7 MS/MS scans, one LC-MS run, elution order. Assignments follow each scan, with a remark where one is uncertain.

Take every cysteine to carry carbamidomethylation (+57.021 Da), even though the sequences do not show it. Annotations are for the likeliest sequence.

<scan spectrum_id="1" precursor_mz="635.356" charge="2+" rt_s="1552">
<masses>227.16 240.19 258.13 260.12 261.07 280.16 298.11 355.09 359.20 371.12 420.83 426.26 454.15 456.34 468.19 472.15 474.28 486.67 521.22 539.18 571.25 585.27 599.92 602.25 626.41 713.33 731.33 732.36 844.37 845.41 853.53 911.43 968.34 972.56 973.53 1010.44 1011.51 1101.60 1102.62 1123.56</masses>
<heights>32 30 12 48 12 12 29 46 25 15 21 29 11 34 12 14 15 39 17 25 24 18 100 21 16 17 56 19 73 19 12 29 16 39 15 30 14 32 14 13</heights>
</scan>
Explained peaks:
- y_10^2, 599.92
- y_7, 844.37
- y_6, 731.33
- y_2, 260.12
- y_8, 972.56
- y_8^2, 486.67
- b_8^2, 456.34
- y_9, 1101.60
- b_9, 1010.44
- b_4, 426.26
- b_8, 911.43
- b_3, 298.11
- y_3, 359.20
- b_5, 539.18
- y_5, 602.25
- y_7 13C, 845.41
- y_6 13C, 732.36
- y_5-NH3, 585.27
- y_6-H2O, 713.33
- b_5-H2O, 521.22
- p-H2O^2, 626.41
- y_4, 474.28
- y_8 13C, 973.53
- y_9 13C, 1102.62
- b_9 13C, 1011.51
- b_10, 1123.56
- b_3-H2O, 280.16
Match: APEKIEQDVIK, confident
Molecular formula: C56H96N14O19
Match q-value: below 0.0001
From protein: Iron(3+)-hydroxamate-binding protein YxeB (yxeB, P54941)
Protein's organism: Bacillus subtilis

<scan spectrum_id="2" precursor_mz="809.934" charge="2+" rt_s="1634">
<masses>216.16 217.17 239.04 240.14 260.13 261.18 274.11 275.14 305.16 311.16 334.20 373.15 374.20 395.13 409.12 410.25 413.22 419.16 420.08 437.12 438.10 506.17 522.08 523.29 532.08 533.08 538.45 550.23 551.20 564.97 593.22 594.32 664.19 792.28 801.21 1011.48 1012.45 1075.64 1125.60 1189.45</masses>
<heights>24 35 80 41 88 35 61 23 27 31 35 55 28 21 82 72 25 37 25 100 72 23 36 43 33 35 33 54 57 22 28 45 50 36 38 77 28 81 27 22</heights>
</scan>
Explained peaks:
- y_9, 1075.64
- p-H2O^2, 801.21
- y_9^2, 538.45
- b_3-H2O, 311.16
- b_4-NH3, 413.22
- b_2, 216.16
- y_10, 1189.45
Match: QSITNPNTIM(+15.99)SIKR, possible

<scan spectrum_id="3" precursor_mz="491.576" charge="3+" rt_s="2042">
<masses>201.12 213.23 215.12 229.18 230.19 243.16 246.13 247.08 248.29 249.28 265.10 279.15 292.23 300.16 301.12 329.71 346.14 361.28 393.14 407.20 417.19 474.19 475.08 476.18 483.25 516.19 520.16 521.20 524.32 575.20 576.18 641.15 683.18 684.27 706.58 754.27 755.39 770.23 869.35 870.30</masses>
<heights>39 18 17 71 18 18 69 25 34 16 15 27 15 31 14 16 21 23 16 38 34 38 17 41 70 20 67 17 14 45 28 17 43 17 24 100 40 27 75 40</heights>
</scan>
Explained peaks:
- y_5, 575.20
- y_4, 476.18
- y_2, 248.29
- y_6, 706.58
- y_3, 361.28
- b_3, 393.14
- b_2, 292.23
- b_4, 524.32
Match: KYTMNEMVDITK, confident
Molecular formula: C63H105N15O21S2
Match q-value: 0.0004
From protein: Uncharacterized protein YpjQ (ypjQ, P54173)
Protein's organism: Bacillus subtilis

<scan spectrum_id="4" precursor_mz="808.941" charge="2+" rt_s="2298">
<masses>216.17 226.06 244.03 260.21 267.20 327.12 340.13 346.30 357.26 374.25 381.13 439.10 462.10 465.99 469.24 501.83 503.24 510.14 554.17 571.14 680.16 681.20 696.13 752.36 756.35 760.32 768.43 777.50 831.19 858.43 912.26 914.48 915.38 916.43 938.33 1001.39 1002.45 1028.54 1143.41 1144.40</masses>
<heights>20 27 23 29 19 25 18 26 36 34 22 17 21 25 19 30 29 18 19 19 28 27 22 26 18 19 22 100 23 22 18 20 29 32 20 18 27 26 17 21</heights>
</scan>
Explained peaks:
- y_3-NH3, 357.26
- y_3, 374.25
- y_4, 503.24
- y_2, 260.21
- y_7-H2O, 768.43
- b_4, 462.10
- b_7, 760.32
- b_10, 1001.39
Match: KGM(+15.99)EQAVAVAIENLK, confident
Molecular formula: C69H121N19O23S
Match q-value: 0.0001

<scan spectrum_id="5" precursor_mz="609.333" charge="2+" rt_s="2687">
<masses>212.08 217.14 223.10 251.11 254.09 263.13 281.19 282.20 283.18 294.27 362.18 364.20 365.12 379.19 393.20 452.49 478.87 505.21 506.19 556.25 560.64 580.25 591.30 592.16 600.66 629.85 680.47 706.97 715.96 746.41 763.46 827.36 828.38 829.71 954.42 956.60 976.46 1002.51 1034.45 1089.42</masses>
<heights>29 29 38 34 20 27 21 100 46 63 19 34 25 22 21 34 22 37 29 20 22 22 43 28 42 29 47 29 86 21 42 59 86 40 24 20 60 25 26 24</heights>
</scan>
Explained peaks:
- y_2, 294.27
- y_8, 976.46
- p-H2O^2, 600.66
- y_9, 1089.42
- y_3, 393.20
Match: KLSSDFFVFK, probable
Molecular formula: C60H88N12O15
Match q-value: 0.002
From protein: Heptaprenyl diphosphate synthase component 1 (hepS, P31112)
Protein's organism: Bacillus subtilis

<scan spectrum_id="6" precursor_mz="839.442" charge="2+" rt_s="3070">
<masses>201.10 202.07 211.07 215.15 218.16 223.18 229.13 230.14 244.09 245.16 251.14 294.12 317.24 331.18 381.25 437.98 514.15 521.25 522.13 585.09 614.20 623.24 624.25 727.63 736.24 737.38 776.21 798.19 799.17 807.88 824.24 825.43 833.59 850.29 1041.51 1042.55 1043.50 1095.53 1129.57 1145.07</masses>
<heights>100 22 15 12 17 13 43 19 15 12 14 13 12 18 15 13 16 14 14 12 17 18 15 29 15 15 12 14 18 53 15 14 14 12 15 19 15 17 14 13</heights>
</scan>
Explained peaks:
- y_5, 623.24
- b_5, 614.20
- y_3, 381.25
- b_2, 244.09
- y_2, 294.12
- y_7, 850.29
Match: KDELQTIVQELSM(+15.99)K, probable
Molecular formula: C71H124N18O26S
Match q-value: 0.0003
From protein: Chaperone protein DnaK (dnaK, P17820)
Protein's organism: Bacillus subtilis

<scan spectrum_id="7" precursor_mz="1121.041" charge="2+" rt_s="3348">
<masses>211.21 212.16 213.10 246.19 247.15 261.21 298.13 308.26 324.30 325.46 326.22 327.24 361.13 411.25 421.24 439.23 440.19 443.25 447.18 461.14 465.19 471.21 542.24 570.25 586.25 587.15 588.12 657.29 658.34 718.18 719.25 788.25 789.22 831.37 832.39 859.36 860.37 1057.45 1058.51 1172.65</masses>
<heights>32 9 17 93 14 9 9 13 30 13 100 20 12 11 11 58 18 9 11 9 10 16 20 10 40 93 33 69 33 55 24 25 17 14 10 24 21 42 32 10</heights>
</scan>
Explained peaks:
- b_3, 326.22
- y_2, 246.19
- y_5, 587.15
- b_6, 657.29
- b_4, 439.23
- y_6, 718.18
- y_9, 1057.45
- b_5, 586.25
- b_6 13C, 658.34
- y_5 13C, 588.12
- y_9 13C, 1058.51
- b_7, 788.25
- b_8, 859.36
- y_6 13C, 719.25
- b_4 13C, 440.19
- b_2, 213.10
- y_7, 831.37
- y_3, 361.13
- b_4-H2O, 421.24
- a_4, 411.25
- y_5-NH3, 570.25
- a_3, 298.13
Match: DPIIFAMANPNPEIMPEDAR, confident
Molecular formula: C98H153N25O31S2
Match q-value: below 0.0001
From protein: Bifunctional malic/malolactic enzyme (ytsJ, O34962)
Protein's organism: Bacillus subtilis

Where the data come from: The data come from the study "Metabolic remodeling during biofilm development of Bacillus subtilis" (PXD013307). Taxon: Bacillus subtilis subsp. subtilis NCIB 3610 = ATCC 6051 = DSM 10. Experimental condition: strain: NCIB 3610; material: pellicle biofilm cells; time: 28 h. Enzymatic digestion was performed using trypsin. Which fragmentation method? HCD. Fragment masses are of low resolution, good to about 0.5 m/z.